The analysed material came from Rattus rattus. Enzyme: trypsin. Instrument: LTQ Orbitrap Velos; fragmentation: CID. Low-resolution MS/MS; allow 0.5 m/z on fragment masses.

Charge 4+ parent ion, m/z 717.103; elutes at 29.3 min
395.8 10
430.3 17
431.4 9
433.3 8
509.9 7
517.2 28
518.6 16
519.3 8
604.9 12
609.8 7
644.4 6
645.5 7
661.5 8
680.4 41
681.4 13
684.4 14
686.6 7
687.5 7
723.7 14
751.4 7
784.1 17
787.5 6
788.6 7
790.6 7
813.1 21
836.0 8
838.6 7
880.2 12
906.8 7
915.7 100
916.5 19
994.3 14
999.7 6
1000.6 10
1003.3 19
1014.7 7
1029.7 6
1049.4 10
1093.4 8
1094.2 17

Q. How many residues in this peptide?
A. 26 residues.

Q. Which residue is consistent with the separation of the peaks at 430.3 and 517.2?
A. The peaks are 86.9 apart, matching serine (S) with residue mass 87.0.

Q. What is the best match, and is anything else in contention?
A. (ac)-ADK(itraq8)EAGGGDAGPRETAPTSAYSSPAR [confident, 99%]

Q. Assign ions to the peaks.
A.
- 430.3: y4
- 517.2: y5
- 680.4: y6
- 751.4: y7
- 838.6: y8
- 1003.3: y21^2
- 661.5: b3
- 790.6: b4
- 395.8: b4^2
- 609.8: b10^2
- 880.2: b15^2
- 915.7: b16^2
- 784.1: b21^3
- 813.1: b22^3
- 1029.7: y22-H2O^2
- 604.9: y12^2 or b16-H2O^3
- 681.4: y6 isotope

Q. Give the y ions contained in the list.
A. y4, y5, y6, y7, y8 and y21.

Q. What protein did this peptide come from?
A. Heat shock 70kDa protein 12A (Predicted), isoform CRA_b (Hspa12a_predicted, A6JI71, Rattus norvegicus), residues 2 to 27; it is shared, with other genes numbering 1.

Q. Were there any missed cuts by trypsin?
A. Count: 2. Location: after K3 and R13.